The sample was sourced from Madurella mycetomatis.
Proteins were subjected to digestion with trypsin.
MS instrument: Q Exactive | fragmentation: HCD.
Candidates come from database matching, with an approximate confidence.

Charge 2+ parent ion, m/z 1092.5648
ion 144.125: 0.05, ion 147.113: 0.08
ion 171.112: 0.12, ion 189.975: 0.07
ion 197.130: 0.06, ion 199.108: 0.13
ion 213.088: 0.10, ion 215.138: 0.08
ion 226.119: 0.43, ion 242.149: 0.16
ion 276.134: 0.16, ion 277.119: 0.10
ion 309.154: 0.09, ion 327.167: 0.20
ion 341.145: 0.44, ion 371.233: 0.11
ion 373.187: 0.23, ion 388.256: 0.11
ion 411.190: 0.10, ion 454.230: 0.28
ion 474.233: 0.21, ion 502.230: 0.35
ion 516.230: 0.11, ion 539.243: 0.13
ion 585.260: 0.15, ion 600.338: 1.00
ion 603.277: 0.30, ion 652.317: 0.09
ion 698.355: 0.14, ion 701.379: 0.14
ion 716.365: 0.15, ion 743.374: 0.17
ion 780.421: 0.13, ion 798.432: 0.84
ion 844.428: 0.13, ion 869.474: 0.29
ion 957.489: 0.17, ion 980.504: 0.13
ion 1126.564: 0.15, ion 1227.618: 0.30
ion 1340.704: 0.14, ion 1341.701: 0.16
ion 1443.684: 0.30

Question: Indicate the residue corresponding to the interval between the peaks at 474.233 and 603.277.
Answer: The two peaks differ by 129.044; this matches glutamate (E), residue mass 129.043.

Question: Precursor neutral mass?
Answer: 2183.115 Da. Working: subtract the proton mass 1.00728 from the m/z, then multiply by 2.

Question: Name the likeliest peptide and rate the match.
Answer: TPQFELQITEQAPTPDQLK
Reliability: very strong, 99%

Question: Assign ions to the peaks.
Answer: y1 at 147.113 | a2 at 171.112 | int IT-H2O at 197.130 | b2 at 199.108 | int PD at 213.088 | int IT at 215.138 | int PQ at 226.119 | int LQ at 242.149 | int QF at 276.134 | int FE at 277.119 | b3-H2O at 309.154 | b3 at 327.167 | int PDQ at 341.145 | y3-NH3 at 371.233 | int PQF at 373.187 | y3 at 388.256 | int PTPD at 411.190 | int PDQL at 454.230 | b4 at 474.233 | int PQFE at 502.230 | int PTPDQ at 539.243 | b5-H2O at 585.260 | y5 at 600.338 | b5 at 603.277 | b6-H2O at 698.355 | y6 at 701.379 | b6 at 716.365 | int PQFELQ at 743.374 | y7-H2O at 780.421 | y7 at 798.432 | b7 at 844.428 | y8 at 869.474 | b8 at 957.489 | y9-NH3 at 980.504 | y10 at 1126.564 | y11 at 1227.618 | y12 at 1340.704 | y12 isotope at 1341.701

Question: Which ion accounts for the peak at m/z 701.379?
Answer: You are looking at y6 at m/z 701.379, which corresponds to the last 6 residues (TPDQLK), charge 1+.

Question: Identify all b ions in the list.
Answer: b2, b3, b4, b5, b6, b7 and b8.